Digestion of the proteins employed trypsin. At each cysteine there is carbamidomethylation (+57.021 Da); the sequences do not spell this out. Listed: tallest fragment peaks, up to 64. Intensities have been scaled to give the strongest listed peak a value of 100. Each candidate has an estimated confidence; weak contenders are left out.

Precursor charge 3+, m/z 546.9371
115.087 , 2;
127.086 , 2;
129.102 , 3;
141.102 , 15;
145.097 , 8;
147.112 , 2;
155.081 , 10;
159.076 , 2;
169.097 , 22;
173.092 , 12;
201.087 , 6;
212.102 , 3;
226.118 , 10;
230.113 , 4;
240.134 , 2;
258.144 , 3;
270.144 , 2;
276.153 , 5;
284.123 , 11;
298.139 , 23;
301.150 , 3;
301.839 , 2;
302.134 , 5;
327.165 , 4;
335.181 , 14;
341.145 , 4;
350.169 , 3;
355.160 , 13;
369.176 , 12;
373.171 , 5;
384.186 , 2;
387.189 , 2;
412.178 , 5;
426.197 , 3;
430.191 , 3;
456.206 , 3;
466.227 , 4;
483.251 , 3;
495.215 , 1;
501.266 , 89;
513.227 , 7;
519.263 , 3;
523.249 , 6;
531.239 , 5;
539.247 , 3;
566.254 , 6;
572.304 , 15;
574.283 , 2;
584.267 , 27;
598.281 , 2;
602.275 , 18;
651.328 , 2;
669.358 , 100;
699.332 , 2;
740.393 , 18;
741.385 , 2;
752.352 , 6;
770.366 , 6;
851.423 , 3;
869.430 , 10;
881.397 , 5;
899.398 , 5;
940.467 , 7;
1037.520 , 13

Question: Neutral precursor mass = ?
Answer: Mass (neutral) 1637.789 Da, computed as (m/z − 1.00728) × 3.

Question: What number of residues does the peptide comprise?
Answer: The peptide has 17 residues.

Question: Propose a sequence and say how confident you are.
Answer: ATEATGAPAEAPAPQEK
Confidence: 99%
Could also be: none

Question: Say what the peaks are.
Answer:
147.112 → y1
276.153 → y2
501.266 → y4
572.304 → y5
669.358 → y6
335.181 → y6 2+
740.393 → y7
869.430 → y8
940.467 → y9
1037.520 → y10
519.263 → y10 2+
173.092 → b2
302.134 → b3
373.171 → b4
531.239 → b6
602.275 → b7
699.332 → b8
770.366 → b9
899.398 → b10
129.102 → y1-H2O
258.144 → y2-H2O
387.189 → y3-NH3
483.251 → y4-H2O
851.423 → y8-H2O
574.283 → y12-H2O 2+
155.081 → b2-H2O
284.123 → b3-H2O
355.160 → b4-H2O
456.206 → b5-H2O
513.227 → b6-H2O
584.267 → b7-H2O
752.352 → b9-H2O
881.397 → b10-H2O
145.097 → a2
141.102 → internal AP-CO
159.076 → internal TG
169.097 → internal AP
201.087 → internal EA
212.102 → internal ATG-H2O
226.118 → internal PQ
230.113 → internal ATG
240.134 → internal APA
298.139 → internal PAE
301.150 → internal ATGA
327.165 → internal TGAP
369.176 → internal APAE
426.197 → internal APQE
466.227 → internal PAEAP
523.249 → internal PAPQE

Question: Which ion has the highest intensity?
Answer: Ion: y6. m/z: 669.358. Corresponds to the last 6 residues (PAPQEK), charge 1+.

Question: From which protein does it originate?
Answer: Translation initiation factor eIF2B subunit delta (SMACR_07037, A0A8S9A0Q3), residues 2 to 18.

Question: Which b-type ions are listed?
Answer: b2, b3, b4, b6, b7, b8, b9 and b10.